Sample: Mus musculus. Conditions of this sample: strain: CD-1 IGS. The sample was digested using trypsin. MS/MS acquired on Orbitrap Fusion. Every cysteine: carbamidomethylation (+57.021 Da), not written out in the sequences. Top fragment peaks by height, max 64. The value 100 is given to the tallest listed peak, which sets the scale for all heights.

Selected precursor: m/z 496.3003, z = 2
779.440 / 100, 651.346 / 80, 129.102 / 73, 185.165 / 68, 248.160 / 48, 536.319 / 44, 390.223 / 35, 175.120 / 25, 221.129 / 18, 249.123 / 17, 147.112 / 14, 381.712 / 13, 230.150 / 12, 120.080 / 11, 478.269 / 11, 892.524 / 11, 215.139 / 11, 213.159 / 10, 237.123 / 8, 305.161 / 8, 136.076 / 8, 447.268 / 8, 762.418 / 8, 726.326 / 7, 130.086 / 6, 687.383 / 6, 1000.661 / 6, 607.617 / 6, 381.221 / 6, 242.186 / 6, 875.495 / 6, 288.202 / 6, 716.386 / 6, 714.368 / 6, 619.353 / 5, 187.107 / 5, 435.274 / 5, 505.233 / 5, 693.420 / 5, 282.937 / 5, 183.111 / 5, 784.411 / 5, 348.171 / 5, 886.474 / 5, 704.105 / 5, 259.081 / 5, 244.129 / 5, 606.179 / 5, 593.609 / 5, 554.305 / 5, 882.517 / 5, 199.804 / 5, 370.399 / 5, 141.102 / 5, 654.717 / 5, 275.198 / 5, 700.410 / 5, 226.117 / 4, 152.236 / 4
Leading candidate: VIKDTLFR
Estimated probability: 99%
Close rivals: n/a
Elemental formula: C46H78N12O12 | Calculated mass: 990.5862 Da | Error: -0.2 ppm | Bond coverage: 6 of 7 | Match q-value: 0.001 | Measured neutral mass: 990.586 Da
Identified fragments: y6 = 779.440; y5 = 651.346; a2 = 185.165; y4 = 536.319; y6(2+) = 390.223; y1 = 175.120; y6-NH3(2+) = 381.712; Imm-F = 120.080; y7 = 892.524; internal TL = 215.139; b2 = 213.159; y2-NH3 = 305.161; y6-NH3 = 762.418; y6-H2O(2+) = 381.221; internal IK = 242.186; y7-NH3 = 875.495; y3 = 435.274; internal KD = 244.129